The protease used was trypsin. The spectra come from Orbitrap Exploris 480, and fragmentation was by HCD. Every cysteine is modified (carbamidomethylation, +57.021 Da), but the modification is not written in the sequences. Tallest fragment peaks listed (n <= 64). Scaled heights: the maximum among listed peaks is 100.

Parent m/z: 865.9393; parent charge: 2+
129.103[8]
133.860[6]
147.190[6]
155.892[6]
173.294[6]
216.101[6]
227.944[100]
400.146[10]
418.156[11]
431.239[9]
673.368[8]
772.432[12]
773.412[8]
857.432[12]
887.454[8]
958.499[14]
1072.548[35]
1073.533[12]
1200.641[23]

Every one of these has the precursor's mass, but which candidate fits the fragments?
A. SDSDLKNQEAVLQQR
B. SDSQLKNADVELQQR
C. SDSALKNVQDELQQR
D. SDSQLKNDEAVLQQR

Answer: B, SDSQLKNADVELQQR. Match counts for b and y ions: 1 for A, 8 for B, 2 for C and 5 for D.

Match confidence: 99%
Identified fragments: 431.239 is y3 | 673.368 is y5 | 772.432 is y6 | 887.454 is y7 | 958.499 is y8 | 1072.548 is y9 | 1200.641 is y10 | 418.156 is b4 | 400.146 is b4-H2O | 857.432 is precursor-NH3++ | 216.101 is SQ internal